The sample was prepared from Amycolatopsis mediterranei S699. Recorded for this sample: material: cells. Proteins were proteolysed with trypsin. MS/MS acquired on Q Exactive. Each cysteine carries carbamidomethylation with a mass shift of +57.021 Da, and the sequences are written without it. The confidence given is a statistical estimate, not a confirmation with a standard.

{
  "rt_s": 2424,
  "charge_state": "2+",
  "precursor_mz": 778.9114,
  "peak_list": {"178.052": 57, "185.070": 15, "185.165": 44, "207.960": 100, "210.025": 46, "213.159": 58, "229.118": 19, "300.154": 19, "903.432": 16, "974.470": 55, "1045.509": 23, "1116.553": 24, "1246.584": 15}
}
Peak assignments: 903.43 (y9+), 974.47 (y10+ +A), 1045.51 (y11+ +A), 1116.55 (y12+ +A), 213.16 (b2+ +LV), 185.17 (a2+), 229.12 (internal VE), 300.15 (internal VEA)
Candidates: {"LVVEAAAEDVDVAGAK": "good"}
Modified residues: none; Elemental formula: C67H113N17O25; Theoretical neutral mass: 1555.8094 Da; Error: -0.7 ppm; Intensity explained: 53%; Bonds covered: 5 of 15; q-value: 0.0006; Protein's organism: Amycolatopsis mediterranei; Precursor neutral mass: 1555.808 Da; Residues the ladder does not order: L1-V2, V3-E4, E8-K16